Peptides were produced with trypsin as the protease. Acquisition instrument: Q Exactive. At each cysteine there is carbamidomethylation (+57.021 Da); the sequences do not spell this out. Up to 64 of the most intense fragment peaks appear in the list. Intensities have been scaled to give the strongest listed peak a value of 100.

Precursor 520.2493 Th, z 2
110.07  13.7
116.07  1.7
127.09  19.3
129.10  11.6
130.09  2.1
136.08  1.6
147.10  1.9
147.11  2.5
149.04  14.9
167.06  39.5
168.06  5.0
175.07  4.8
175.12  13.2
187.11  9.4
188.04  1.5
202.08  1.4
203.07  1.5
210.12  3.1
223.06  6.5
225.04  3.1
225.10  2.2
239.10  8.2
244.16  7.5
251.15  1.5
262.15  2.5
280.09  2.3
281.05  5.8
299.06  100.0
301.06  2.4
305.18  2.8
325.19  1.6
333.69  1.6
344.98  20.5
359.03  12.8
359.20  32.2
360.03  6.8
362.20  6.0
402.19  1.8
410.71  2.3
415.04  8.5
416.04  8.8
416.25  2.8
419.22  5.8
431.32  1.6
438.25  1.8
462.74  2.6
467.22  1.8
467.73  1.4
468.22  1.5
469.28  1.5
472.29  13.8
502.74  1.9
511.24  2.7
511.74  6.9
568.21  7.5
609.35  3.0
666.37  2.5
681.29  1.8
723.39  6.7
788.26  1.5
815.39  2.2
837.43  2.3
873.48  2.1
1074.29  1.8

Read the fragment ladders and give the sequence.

From precursor m/z 520.2493 and charge 2+, the neutral mass comes to 1038.484 Da.

y series, read from the C-terminus, beginning at water plus a proton (19.018):
y1 175.12: +156.10 = R
y2 262.15: +87.03 = S
y3 359.20: +97.05 = P
y4 472.29: +113.09 = L/I
y5 609.35: +137.06 = H
y6 666.37: +57.02 = G
y7 723.39: +57.02 = G
y8 837.43: +114.04 = N
From the last y ion up to MH+: 202.06 = a gap (could be A + M, or D + S, in either order)

b ladder from the N-terminus, baseline proton = 1.007:
b2 203.07: +202.06 = a gap (could be A + M, or D + S, in either order)
b? 568.21: +365.14 = an open gap
b? 681.29: +113.08 = L/I
Step from the final b ion to the whole peptide (MH+ - H2O): 340.19 = an open gap

Result: [gap 202.06]NGGHLPSR, incomplete where a mass is shown. Leu and Ile weigh the same, so both are written L.

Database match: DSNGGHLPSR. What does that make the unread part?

DS accounts for the 202.06 gap (calc. 202.059).
Its calculated mass is 1038.484 Da, and the precursor gives 1038.484.

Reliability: confident
Peak identities: 175.12 [y1 +R]; 262.15 [y2 +S]; 359.20 [y3 +P]; 472.29 [y4 +L]; 609.35 [y5 +H]; 305.18 [y5²⁺]; 666.37 [y6 +G]; 333.69 [y6²⁺]; 723.39 [y7 +G]; 362.20 [y7²⁺]; 837.43 [y8 +N]; 419.22 [y8²⁺]; 462.74 [y9²⁺ +S]; 203.07 [b2 +DS]; 568.21 [b6]; 681.29 [b7 +L]; 410.71 [y8-NH3²⁺]; 175.07 [a2]; 511.24 [precursor-H2O²⁺]; 511.74 [precursor-NH3²⁺]; 110.07 [imm(H)]